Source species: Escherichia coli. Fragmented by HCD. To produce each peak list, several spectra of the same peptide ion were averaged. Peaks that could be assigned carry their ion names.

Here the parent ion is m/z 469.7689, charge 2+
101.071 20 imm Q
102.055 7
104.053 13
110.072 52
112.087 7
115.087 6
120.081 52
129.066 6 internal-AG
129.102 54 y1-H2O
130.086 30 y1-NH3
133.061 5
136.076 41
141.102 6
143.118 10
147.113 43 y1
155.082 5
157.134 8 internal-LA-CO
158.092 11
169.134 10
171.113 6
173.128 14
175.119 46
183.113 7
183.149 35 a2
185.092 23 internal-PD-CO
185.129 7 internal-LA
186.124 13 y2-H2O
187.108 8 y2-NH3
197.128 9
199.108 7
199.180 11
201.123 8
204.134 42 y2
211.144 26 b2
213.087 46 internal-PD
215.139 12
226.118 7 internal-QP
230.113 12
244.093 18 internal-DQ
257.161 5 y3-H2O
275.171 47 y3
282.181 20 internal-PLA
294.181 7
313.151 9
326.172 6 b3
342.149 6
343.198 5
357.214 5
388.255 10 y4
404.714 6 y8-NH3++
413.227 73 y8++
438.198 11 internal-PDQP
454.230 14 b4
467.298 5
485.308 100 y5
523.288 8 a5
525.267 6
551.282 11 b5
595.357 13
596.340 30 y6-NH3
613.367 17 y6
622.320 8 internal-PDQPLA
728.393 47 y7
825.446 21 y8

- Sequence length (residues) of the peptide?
  The peptide is 9 residues long.

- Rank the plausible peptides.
  LPDQPLAGK
Confidence in the match: 99%